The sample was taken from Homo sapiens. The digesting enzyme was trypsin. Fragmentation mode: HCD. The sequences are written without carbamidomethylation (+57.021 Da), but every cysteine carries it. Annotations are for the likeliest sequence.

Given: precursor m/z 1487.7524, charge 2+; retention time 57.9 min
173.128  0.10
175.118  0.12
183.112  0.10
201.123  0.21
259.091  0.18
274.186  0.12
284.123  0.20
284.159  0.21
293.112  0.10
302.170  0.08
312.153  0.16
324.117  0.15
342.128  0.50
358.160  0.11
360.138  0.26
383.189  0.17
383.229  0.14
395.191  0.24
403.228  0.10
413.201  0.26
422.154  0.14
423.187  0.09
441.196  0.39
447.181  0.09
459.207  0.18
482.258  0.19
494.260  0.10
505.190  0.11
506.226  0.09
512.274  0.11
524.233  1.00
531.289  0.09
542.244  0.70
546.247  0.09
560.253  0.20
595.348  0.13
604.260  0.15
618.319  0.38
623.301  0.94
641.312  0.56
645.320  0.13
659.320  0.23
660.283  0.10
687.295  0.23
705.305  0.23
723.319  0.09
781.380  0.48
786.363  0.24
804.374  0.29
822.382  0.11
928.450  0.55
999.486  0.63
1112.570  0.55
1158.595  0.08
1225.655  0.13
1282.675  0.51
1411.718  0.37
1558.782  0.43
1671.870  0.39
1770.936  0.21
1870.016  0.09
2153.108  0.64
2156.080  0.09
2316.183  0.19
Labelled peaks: b5-H2O = 542.244; y19 = 2153.108; y8 = 999.486; b6-H2O = 641.312; y9 = 1112.570; y7 = 928.450; y11 = 1282.675; b3-H2O = 342.128; y6 = 781.380; y13 = 1558.782; b4-H2O = 441.196; y14 = 1671.870; y5 = 618.319; y12 = 1411.718; b7-H2O = 804.374; b3 = 360.138; b6 = 659.320; internal TVT-H2O = 284.159; y15 = 1770.936; internal TV = 201.123; b5 = 560.253; internal PAD = 284.123; internal PADVV = 482.258; y20 = 2316.183; b2 = 259.091; b4 = 459.207; internal PADV = 383.189; y10 = 1225.655; y2 = 274.186; y1 = 175.118; b7 = 822.382; internal TV-H2O = 183.112; y3 = 403.228; internal TV-CO = 173.128; y4 = 531.289; y16 = 1870.016; y20 2+ = 1158.595; internal TVT = 302.170
Likeliest peptide: EETVTVYPADVVLFEGILAFYSQEVR
Reliability: firm
Modified residues: none | Chemical formula: C138H208N30O43 | Precursor error: -3.7 ppm | Bonds covered: 22 of 25 | Protein match: Uridine-cytidine kinase 2 (UCK2, Q9BZX2) | Order not fixed by the main ion series: P8-D10